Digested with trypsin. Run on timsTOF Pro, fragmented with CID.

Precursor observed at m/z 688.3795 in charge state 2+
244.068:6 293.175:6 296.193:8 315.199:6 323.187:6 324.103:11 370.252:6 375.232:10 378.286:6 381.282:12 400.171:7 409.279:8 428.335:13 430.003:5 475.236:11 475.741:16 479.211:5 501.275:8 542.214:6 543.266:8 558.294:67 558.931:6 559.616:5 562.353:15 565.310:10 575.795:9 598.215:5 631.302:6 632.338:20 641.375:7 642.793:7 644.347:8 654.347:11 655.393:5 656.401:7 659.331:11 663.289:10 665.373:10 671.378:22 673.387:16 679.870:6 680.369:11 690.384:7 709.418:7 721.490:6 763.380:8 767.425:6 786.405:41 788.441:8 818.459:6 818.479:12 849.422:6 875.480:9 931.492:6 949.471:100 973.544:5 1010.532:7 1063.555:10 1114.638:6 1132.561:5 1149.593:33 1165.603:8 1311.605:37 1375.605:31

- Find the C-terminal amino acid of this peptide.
  Arginine, written R.

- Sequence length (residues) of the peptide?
  Its length is 13 residues.

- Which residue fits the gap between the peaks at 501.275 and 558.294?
  The gap equals 57.019 and corresponds to glycine (G), which has a residue mass of 57.021.

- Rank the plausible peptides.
  1) IISLYN[Deamidated]IGPAASR [confident, 99%]

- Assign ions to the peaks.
  b3-18 296.193, b4-18 409.279, y9^2 475.236, SLYN[Deamidated] internal 479.211, y5 501.275, y6 558.294, y7-17 654.347, y7 671.378, p-17^2 679.870, y8 786.405, b7 818.459, b8 875.480, y9 949.471, y11-17 1132.561

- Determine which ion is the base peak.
  m/z 949.471 is assigned as y9, that is, the last 9 residues (YNIGPAASR), charge 1+.

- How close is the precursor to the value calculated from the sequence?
  The error is -4.6 ppm, given a calculated m/z of 688.3826.

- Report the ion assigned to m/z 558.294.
  The peak at m/z 558.294 is the ion y6, which here means the last 6 residues (GPAASR), charge 1+.